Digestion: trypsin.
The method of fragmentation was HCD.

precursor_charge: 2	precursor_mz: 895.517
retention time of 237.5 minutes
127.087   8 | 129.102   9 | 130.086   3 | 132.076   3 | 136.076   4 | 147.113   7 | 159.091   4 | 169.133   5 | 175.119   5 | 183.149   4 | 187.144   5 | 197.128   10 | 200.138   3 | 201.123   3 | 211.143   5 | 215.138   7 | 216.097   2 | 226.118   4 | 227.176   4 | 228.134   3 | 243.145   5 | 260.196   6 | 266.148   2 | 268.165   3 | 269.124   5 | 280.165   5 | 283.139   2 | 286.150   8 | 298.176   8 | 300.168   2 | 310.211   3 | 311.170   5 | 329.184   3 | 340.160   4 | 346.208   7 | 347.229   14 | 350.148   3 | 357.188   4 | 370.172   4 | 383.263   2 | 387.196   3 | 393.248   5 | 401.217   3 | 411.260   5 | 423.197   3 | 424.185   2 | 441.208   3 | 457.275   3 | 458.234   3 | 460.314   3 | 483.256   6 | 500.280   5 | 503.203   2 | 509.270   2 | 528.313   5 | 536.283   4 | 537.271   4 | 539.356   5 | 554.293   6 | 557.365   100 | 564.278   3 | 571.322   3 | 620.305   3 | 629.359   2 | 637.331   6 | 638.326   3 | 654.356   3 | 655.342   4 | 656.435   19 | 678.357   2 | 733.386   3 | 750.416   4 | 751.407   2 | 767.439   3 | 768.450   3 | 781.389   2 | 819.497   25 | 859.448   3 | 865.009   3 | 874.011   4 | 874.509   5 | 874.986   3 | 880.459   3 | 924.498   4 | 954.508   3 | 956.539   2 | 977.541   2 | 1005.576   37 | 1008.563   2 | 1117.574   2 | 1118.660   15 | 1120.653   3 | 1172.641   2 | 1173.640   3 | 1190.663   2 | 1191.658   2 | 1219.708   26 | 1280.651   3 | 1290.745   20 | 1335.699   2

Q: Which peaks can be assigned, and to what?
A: 147.11 -> y1 +K, 260.20 -> y2 +L, 347.23 -> y3 +S, 460.31 -> y4 +L, 557.37 -> y5 +P, 656.44 -> y6 +V, 819.50 -> y7 +Y, 1005.58 -> y8 +W, 1118.66 -> y9 +L, 1219.71 -> y10 +T, 1290.75 -> y11 +A, 215.14 -> b2 +LT, 329.18 -> b3 +N, 500.28 -> b4 +K[Carbamyl], 571.32 -> b5 +A, 129.10 -> y1-H2O, 130.09 -> y1-NH3, 539.36 -> y5-H2O, 197.13 -> b2-H2O, 311.17 -> b3-H2O, 483.26 -> b4-NH3, 554.29 -> b5-NH3, 654.36 -> b6-H2O, 655.34 -> b6-NH3, 767.44 -> b7-H2O, 954.51 -> b8-NH3, 1117.57 -> b9-NH3, 187.14 -> a2, 183.15 -> internal-PL-CO, 201.12 -> internal-LS, 211.14 -> internal-PL, 216.10 -> internal-TN, 243.15 -> internal-K[Carbamyl]A, 280.17 -> internal-PLS-H2O, 286.15 -> internal-NK[Carbamyl], 298.18 -> internal-PLS, 300.17 -> internal-LW, 310.21 -> internal-VPL, 350.15 -> internal-WY, 357.19 -> internal-NK[Carbamyl]A, 387.20 -> internal-TNK[Carbamyl], 401.22 -> internal-TLW, 411.26 -> internal-PLSL, 457.28 -> internal-K[Carbamyl]ATL, 458.23 -> internal-TNK[Carbamyl]A, 564.28 -> internal-TLWY, 136.08 -> immonium Y, 159.09 -> immonium W

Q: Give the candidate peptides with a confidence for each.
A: LTNK[Carbamyl]ATLWYVPLSLK (confidence 98%)